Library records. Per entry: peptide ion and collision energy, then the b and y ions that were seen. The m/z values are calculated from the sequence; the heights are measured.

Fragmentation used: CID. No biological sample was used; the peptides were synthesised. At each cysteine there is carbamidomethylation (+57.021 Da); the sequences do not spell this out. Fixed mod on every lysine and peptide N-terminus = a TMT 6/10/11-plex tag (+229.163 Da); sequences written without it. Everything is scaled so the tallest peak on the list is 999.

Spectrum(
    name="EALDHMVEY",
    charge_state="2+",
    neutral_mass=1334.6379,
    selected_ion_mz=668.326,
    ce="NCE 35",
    peakList=[(398.2136, 370, "b_5(2+)"), (410.1922, 10, "y_3"), (463.7338, 300, "b_6(2+)"), (513.2680, 350, "b_7(2+)"), (541.2327, 10, "y_4"), (543.3340, 20, "b_3"), (577.7893, 999, "b_8(2+)"), (658.3609, 60, "b_4"), (678.2916, 10, "y_5"), (795.4199, 80, "b_5"), (926.4603, 70, "b_6"), (1025.5287, 30, "b_7")]
)

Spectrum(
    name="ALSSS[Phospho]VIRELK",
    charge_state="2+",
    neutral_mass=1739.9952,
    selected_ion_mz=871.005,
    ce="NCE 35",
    peakList=[(301.2073, 220, "b_1"), (376.2757, 999, "y_1"), (414.2914, 250, "b_2"), (444.2974, 100, "y_5(2+)"), (489.3598, 529, "y_2"), (493.8316, 50, "y_6(2+)"), (501.3234, 180, "b_3"), (562.3073, 130, "b_8(2+)"), (577.3308, 140, "y_7(2+)"), (588.3555, 230, "b_4"), (618.4024, 350, "y_3"), (620.8468, 70, "y_8(2+)"), (626.8286, 170, "b_9(2+)"), (664.3629, 100, "y_9(2+)"), (683.3707, 739, "b_10(2+)"), (720.9048, 240, "y_10(2+)"), (755.3538, 330, "b_5"), (774.5035, 490, "y_4"), (854.4222, 689, "b_6"), (887.5876, 330, "y_5"), (967.5063, 180, "b_7"), (986.6560, 430, "y_6"), (1123.6074, 290, "b_8"), (1153.6543, 100, "y_7"), (1240.6864, 90, "y_8"), (1252.6500, 240, "b_9"), (1327.7184, 150, "y_9"), (1365.7340, 509, "b_10"), (1440.8025, 70, "y_10")]
)

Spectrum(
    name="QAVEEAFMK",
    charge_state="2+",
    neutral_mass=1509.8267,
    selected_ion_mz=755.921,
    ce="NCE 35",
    peakList=[(358.2288, 629, "b_1"), (376.2757, 709, "y_1"), (427.7358, 10, "y_5(2+)"), (429.2659, 729, "b_2"), (492.2571, 10, "y_6(2+)"), (507.3162, 470, "y_2"), (528.3343, 609, "b_3"), (577.3099, 10, "y_8(2+)"), (654.3846, 799, "y_3"), (657.3769, 719, "b_4"), (725.4218, 999, "y_4"), (786.4195, 769, "b_5"), (854.4644, 629, "y_5"), (857.4566, 569, "b_6"), (983.5070, 919, "y_6"), (1004.5250, 579, "b_7"), (1082.5753, 529, "y_7"), (1135.5656, 340, "b_8"), (1153.6124, 959, "y_8")]
)

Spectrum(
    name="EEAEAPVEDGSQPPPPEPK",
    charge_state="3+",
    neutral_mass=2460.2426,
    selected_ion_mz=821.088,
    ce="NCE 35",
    peakList=[(350.2156, 10, "y_4(2+)"), (376.2757, 20, "y_1"), (398.7419, 220, "y_5(2+)"), (447.2683, 70, "y_6(2+)"), (473.3285, 160, "y_2"), (495.7947, 999, "y_7(2+)"), (559.8240, 30, "y_8(2+)"), (688.3351, 60, "b_4"), (689.3642, 30, "y_11(2+)"), (699.4238, 50, "y_4"), (753.8855, 20, "y_12(2+)"), (759.3722, 220, "b_5"), (796.4766, 90, "y_5"), (803.4197, 20, "y_13(2+)"), (851.9461, 10, "y_14(2+)"), (893.5294, 140, "y_6"), (955.4934, 90, "b_7"), (990.5822, 420, "y_7"), (1084.5360, 50, "b_8"), (1199.5630, 20, "b_9"), (1343.6165, 10, "b_11"), (1471.6750, 370, "b_12")]
)

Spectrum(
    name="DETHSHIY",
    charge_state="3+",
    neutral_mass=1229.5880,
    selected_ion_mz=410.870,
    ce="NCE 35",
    peakList=[(182.0812, 230, "y_1"), (295.1652, 120, "y_2"), (328.6612, 60, "y_5(2+)"), (345.1971, 70, "b_1"), (356.6768, 130, "b_4(2+)"), (379.1850, 350, "y_6(2+)"), (400.1928, 20, "b_5(2+)"), (443.7063, 20, "y_7(2+)"), (468.7223, 999, "b_6(2+)"), (474.2397, 220, "b_2"), (519.2562, 60, "y_4"), (525.2643, 729, "b_7(2+)"), (575.2874, 50, "b_3"), (656.3151, 10, "y_5"), (712.3463, 30, "b_4"), (799.3784, 30, "b_5")]
)

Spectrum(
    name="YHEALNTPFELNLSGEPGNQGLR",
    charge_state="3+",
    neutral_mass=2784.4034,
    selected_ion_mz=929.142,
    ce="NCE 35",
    peakList=[(345.2245, 20, "y_3"), (473.2831, 20, "y_4"), (479.2532, 10, "b_6(2+)"), (529.7770, 20, "b_7(2+)"), (530.2924, 30, "b_2"), (587.3260, 20, "y_5"), (644.3475, 20, "y_6"), (651.8376, 20, "b_9(2+)"), (659.3350, 20, "b_3"), (716.3589, 130, "b_10(2+)"), (730.3721, 10, "b_4"), (741.4002, 699, "y_7"), (742.3786, 230, "y_14(2+)"), (772.9009, 110, "b_11(2+)"), (815.9128, 20, "y_15(2+)"), (829.9224, 160, "b_12(2+)"), (843.4562, 40, "b_5"), (864.4392, 80, "y_16(2+)"), (870.4428, 30, "y_8"), (886.4645, 629, "b_13(2+)"), (914.9630, 20, "y_17(2+)"), (957.4991, 40, "b_6"), (958.4912, 40, "b_15(2+)"), (971.9845, 30, "y_18(2+)"), (1014.4963, 320, "y_10"), (1023.0125, 999, "b_16(2+)"), (1028.5265, 10, "y_19(2+)"), (1058.5469, 60, "b_7"), (1071.5389, 30, "b_17(2+)"), (1100.0496, 30, "b_18(2+)"), (1127.5803, 70, "y_11"), (1128.5664, 40, "y_21(2+)"), (1221.1003, 60, "b_20(2+)"), (1241.6233, 90, "y_12"), (1249.6111, 10, "b_21(2+)"), (1306.1531, 90, "b_22(2+)"), (1354.7074, 20, "y_13"), (1431.7106, 10, "b_10"), (1544.7947, 10, "b_11"), (1727.8711, 10, "y_16")]
)

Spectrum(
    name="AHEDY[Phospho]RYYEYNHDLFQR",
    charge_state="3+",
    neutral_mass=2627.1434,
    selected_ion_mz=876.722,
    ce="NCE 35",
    peakList=[(301.2073, 70, "b_1"), (303.1775, 20, "y_2"), (408.2116, 20, "y_6(2+)"), (438.2662, 60, "b_2"), (450.2459, 40, "y_3"), (463.1863, 10, "b_5(2+)"), (465.2330, 20, "y_7(2+)"), (541.2369, 20, "b_6(2+)"), (546.7647, 50, "y_8(2+)"), (563.3300, 500, "y_4"), (567.3088, 70, "b_3"), (611.2860, 10, "y_9(2+)"), (622.7686, 40, "b_7(2+)"), (678.3569, 80, "y_5"), (682.3358, 999, "b_4"), (692.8177, 50, "y_10(2+)"), (704.3002, 60, "b_8(2+)"), (768.8215, 230, "b_9(2+)"), (774.3493, 50, "y_11(2+)"), (815.4158, 180, "y_6"), (850.3532, 939, "b_10(2+)"), (852.3999, 70, "y_12(2+)"), (907.3746, 150, "b_11(2+)"), (925.3654, 569, "b_5"), (929.4588, 50, "y_7"), (973.9147, 989, "y_13(2+)"), (975.9041, 150, "b_12(2+)"), (1031.4282, 80, "y_14(2+)"), (1033.4176, 579, "b_13(2+)"), (1081.4666, 20, "b_6"), (1089.9596, 40, "b_14(2+)"), (1092.5221, 120, "y_8"), (1095.9495, 40, "y_15(2+)"), (1163.4938, 50, "b_15(2+)"), (1164.4789, 130, "y_16(2+)"), (1221.5647, 60, "y_9"), (1227.5231, 80, "b_16(2+)"), (1384.6281, 100, "y_10"), (1407.5931, 20, "b_8"), (1536.6357, 20, "b_9"), (1547.6914, 20, "y_11")]
)

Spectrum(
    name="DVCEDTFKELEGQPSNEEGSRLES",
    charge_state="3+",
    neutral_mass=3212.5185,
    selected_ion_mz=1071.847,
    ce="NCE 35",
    peakList=[(345.1971, 90, "b_1"), (444.2656, 50, "b_2"), (504.2776, 10, "y_4"), (591.3097, 10, "y_5"), (602.7756, 10, "y_11(2+)"), (604.2962, 40, "b_3"), (648.3311, 170, "y_6"), (727.3735, 150, "b_8(2+)"), (733.3388, 90, "b_4"), (759.8370, 30, "y_14(2+)"), (777.3737, 180, "y_7"), (791.8948, 390, "b_9(2+)"), (816.3790, 10, "y_15(2+)"), (848.3657, 849, "b_5"), (906.4163, 50, "y_8"), (912.9581, 729, "b_11(2+)"), (941.4689, 250, "b_12(2+)"), (949.4135, 230, "b_6"), (1005.4982, 999, "b_13(2+)"), (1020.4592, 80, "y_9"), (1054.0245, 80, "b_14(2+)"), (1059.5293, 40, "y_17(2+)"), (1096.4818, 40, "b_7"), (1097.5405, 40, "b_15(2+)"), (1107.4912, 40, "y_10"), (1133.0635, 40, "y_18(2+)"), (1154.5620, 90, "b_16(2+)"), (1183.5873, 719, "y_19(2+)"), (1204.5441, 619, "y_11"), (1219.0833, 140, "b_17(2+)"), (1241.1007, 110, "y_20(2+)"), (1283.6046, 200, "b_18(2+)"), (1305.6221, 40, "y_21(2+)"), (1312.1154, 20, "b_19(2+)"), (1332.6027, 30, "y_12"), (1355.6313, 20, "b_20(2+)"), (1385.6373, 80, "y_22(2+)"), (1389.6240, 380, "y_13"), (1433.6819, 10, "b_21(2+)"), (1435.1716, 210, "y_23(2+)"), (1453.7397, 20, "b_8"), (1518.6666, 100, "y_14"), (1582.7823, 10, "b_9"), (1631.7507, 80, "y_15"), (1760.7933, 30, "y_16"), (1824.9089, 10, "b_11")]
)

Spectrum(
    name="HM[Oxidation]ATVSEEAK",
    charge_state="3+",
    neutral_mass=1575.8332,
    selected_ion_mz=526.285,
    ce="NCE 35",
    peakList=[(257.6359, 20, "b_2(2+)"), (288.6814, 40, "y_3(2+)"), (293.1544, 40, "b_3(2+)"), (343.6783, 200, "b_4(2+)"), (353.2027, 20, "y_4(2+)"), (367.2291, 30, "b_1"), (376.2757, 749, "y_1"), (393.2125, 210, "b_5(2+)"), (396.7187, 140, "y_5(2+)"), (436.7285, 190, "b_6(2+)"), (446.2529, 90, "y_6(2+)"), (447.3128, 909, "y_2"), (496.7767, 10, "y_7(2+)"), (501.2498, 450, "b_7(2+)"), (514.2645, 190, "b_2"), (565.7711, 999, "b_8(2+)"), (576.3555, 579, "y_3"), (585.3016, 40, "b_3"), (601.2897, 629, "b_9(2+)"), (605.8130, 20, "y_9(2+)"), (686.3493, 70, "b_4"), (705.3980, 170, "y_4"), (785.4177, 230, "b_5"), (792.4301, 290, "y_5"), (872.4498, 50, "b_6"), (891.4985, 30, "y_6"), (1001.4924, 30, "b_7")]
)

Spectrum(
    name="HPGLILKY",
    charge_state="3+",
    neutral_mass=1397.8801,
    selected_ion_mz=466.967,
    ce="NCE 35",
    peakList=[(182.0812, 30, "y_1"), (261.1553, 61, "b_3(2+)"), (317.6974, 454, "b_4(2+)"), (326.7152, 30, "y_3(2+)"), (367.2291, 303, "b_1"), (374.2394, 999, "b_5(2+)"), (383.2572, 30, "y_4(2+)"), (430.7814, 454, "b_6(2+)"), (439.7993, 30, "y_5(2+)"), (516.8364, 272, "y_7(2+)"), (521.3033, 61, "b_3"), (539.3391, 575, "y_2"), (634.3874, 151, "b_4"), (652.4232, 424, "y_3"), (747.4715, 61, "b_5"), (765.5072, 61, "y_4")]
)